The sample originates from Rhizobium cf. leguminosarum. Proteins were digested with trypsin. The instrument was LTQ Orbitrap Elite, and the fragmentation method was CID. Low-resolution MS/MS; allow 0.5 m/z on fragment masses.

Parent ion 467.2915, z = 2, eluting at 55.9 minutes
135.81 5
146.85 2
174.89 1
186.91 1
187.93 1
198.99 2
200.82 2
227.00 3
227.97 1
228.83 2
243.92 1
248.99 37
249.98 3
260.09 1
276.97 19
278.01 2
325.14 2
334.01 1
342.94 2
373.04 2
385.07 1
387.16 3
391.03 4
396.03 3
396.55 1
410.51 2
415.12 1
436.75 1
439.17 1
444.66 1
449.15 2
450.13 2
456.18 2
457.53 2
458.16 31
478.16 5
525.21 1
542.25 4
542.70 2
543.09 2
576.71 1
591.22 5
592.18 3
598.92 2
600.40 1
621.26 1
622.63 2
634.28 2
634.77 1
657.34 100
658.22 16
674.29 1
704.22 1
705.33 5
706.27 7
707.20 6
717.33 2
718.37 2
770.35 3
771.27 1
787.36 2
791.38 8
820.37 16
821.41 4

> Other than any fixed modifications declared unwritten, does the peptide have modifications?
Nope.

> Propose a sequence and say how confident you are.
LYGNLILK [confident]

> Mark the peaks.
* 146.85 = y1
* 657.34 = y6
* 820.37 = y7
* 276.97 = b2
* 787.36 = b7
* 770.35 = b7-NH3
* 248.99 = a2
* 458.16 = p-H2O^2
* 135.81 = imm. Y
* 658.22 = y6 isotope
* 771.27 = b7-NH3 isotope
* 821.41 = y7 isotope

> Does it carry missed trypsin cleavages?
There are none.

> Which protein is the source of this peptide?
Ribose ABC transporter (A4A59_36035, A0A154IS99, Rhizobium leguminosarum), residues 129 to 136 (not unique: other genes encoding it, 17).

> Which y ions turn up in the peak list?
y1, y6 and y7.